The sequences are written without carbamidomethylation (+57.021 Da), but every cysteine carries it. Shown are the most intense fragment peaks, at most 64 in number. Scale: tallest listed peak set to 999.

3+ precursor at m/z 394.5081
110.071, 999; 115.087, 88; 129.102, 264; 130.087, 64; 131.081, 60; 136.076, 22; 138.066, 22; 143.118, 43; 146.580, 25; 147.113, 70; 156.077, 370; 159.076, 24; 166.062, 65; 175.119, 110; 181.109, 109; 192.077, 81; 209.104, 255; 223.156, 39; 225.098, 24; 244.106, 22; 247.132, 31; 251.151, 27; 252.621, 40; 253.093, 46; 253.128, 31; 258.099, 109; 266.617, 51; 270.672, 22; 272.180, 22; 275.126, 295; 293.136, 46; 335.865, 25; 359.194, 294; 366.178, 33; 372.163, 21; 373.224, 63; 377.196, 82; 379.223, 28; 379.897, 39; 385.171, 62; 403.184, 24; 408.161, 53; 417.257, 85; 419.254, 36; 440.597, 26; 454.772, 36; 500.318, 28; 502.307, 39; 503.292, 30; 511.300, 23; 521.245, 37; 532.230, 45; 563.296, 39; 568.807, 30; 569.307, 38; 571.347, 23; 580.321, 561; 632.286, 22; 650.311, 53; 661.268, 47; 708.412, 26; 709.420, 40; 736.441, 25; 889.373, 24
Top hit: HHQEEIDHH
Match probability: 99%
Also possible: nothing close
Molecular formula: C49H68N18O17
Intensity explained: 42%
Protein match: ATPase inhibitor B, mitochondrial (atp5if1b, Q1LYB6)
Taxon: Danio rerio
Termini: one end was not made by the enzyme
Peak labels:
y1: 156.077
y2: 293.136
y3: 408.161
y4: 521.245
b2: 275.126
b2^2: 138.066
b3: 403.184
b4: 532.230
b4^2: 266.617
b5: 661.268
b7: 889.373
y5-18: 632.286
b3-18: 385.171
b4-17^2: 258.099
a2: 247.132
internal DH-28: 225.098
internal DH: 253.093
internal IDH: 366.178
imm. H: 110.071

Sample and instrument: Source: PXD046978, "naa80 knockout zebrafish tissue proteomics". The origin of the sample is Danio rerio. Sample conditions: material: gut; genotype: wild type. Peptides were produced with trypsin as the protease. The spectra come from Orbitrap Exploris 480, and fragmentation was by HCD.